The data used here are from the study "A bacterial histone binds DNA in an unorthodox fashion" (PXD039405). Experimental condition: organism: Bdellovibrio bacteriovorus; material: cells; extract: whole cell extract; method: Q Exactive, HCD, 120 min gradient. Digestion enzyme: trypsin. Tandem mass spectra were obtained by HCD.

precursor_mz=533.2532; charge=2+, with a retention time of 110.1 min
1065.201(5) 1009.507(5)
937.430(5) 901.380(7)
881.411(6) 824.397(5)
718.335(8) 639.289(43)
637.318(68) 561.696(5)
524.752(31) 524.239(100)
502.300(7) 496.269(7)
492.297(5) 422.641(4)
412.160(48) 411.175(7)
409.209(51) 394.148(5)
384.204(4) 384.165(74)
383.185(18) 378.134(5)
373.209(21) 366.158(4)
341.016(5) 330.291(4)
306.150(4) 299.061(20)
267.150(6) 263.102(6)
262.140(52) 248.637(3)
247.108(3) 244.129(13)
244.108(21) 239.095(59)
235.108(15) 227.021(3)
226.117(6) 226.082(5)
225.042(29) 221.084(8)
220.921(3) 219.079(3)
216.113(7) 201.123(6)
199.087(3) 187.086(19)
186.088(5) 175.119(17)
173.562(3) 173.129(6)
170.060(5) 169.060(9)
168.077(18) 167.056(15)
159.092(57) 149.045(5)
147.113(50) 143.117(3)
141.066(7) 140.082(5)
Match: QGGWLDFDK (firm, 99%)
Mods: none; Calculated monoisotopic mass: 1064.4927 Da; Precursor error: -0.8 ppm; Protein's organism: Bdellovibrio bacteriovorus; Neutral mass: 1064.492 Da; Stretches of unproven order: G3-W4
Peak assignments: {"y1": 147.113, "Imm-W": 159.092, "b2-H2O": 168.077, "b2-NH3": 169.060, "b2": 186.088, "GW-CO internal": 216.113, "b3-NH3": 226.082, "DF-CO internal": 235.108, "GW internal": 244.108, "y2-H2O": 244.129, "y2": 262.140, "DF internal": 263.102, "y3": 409.209, "b4-H2O": 411.175, "b4-NH3": 412.160, "y4": 524.239, "y5": 637.318, "b6-H2O": 639.289, "b8-H2O": 901.380, "y8": 937.430}